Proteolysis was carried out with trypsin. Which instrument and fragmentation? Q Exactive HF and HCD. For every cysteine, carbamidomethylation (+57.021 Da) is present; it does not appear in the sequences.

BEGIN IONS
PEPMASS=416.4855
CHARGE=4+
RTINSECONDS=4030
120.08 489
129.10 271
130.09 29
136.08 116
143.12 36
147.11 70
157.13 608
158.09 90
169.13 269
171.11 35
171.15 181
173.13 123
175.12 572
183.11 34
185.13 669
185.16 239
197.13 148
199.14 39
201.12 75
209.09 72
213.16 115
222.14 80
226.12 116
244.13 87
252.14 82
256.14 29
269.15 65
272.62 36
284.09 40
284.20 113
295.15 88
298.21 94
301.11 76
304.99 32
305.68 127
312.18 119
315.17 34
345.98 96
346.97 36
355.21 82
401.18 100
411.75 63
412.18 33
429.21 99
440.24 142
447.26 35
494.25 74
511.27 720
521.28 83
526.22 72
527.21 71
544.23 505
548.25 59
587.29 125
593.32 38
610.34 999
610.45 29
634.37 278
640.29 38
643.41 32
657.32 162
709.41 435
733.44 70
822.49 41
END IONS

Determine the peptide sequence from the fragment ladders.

Precursor (4+) at m/z 416.4855: neutral mass 1661.913 Da.

y series read C-terminus first; origin at water plus a proton (19.018):
y1 175.12: +156.10 = R
y2 312.18: +137.06 = H
y3 440.24: +128.06 = Q
y4 511.27: +71.03 = A
y5 610.34: +99.07 = V
y6 709.41: +99.07 = V
y7 822.49: +113.08 = L/I
From the final y ion to the whole peptide (MH+): 840.43 = a gap of unknown composition

Start at 1.007 (a proton) and follow the b series from the N-terminus:
b2 244.13: +243.12 = a mass that would fit D + K, or R + S
b4 429.21: +185.08 = a mass that would fit A + N, or G + Q
b5 544.23: +115.02 = D
b6 657.32: +113.09 = L/I

Given the precursor mass, the b ion at 657.32 and the y ion at 822.49 break bonds that are 184.12 apart: a mass that would fit A + L/I

So far the sequence reads (243.12 Da)(185.08 Da)DL(184.12 Da)LVVAQHR, with masses in place of the unread parts. Any L could be I.

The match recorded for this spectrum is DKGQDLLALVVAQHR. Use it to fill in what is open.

DK accounts for the 243.12 gap (calc. 243.122).
GQ accounts for the 185.08 gap (calc. 185.080).
LA accounts for the 184.12 gap (calc. 184.121).
Calculated mass 1661.921 Da; observed 1661.913 Da.

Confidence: secure, 98%
Fragment matches: {"VA-CO internal": 143.12, "LA-CO internal": 157.13, "y1-NH3": 158.09, "VA internal": 171.11, "VV-CO internal": 171.15, "y1": 175.12, "LA internal": 185.13, "LV-CO internal": 185.16, "VV internal": 199.14, "LV internal": 213.16, "b2-H2O": 226.12, "b2": 244.13, "y4^2": 256.14, "b5^2": 272.62, "ALV internal": 284.20, "y2-NH3": 295.15, "LLA internal": 298.21, "GQD internal": 301.11, "y5^2": 305.68, "y2": 312.18, "y6^2": 355.21, "y7^2": 411.75, "b4-NH3": 412.18, "b4": 429.21, "y3": 440.24, "y8^2": 447.26, "y4-NH3": 494.25, "y4": 511.27, "b5-H2O": 526.22, "b5-NH3": 527.21, "b5": 544.23, "y5-NH3": 593.32, "y5": 610.34, "b6-NH3": 640.29, "b6": 657.32, "y6": 709.41, "y7": 822.49}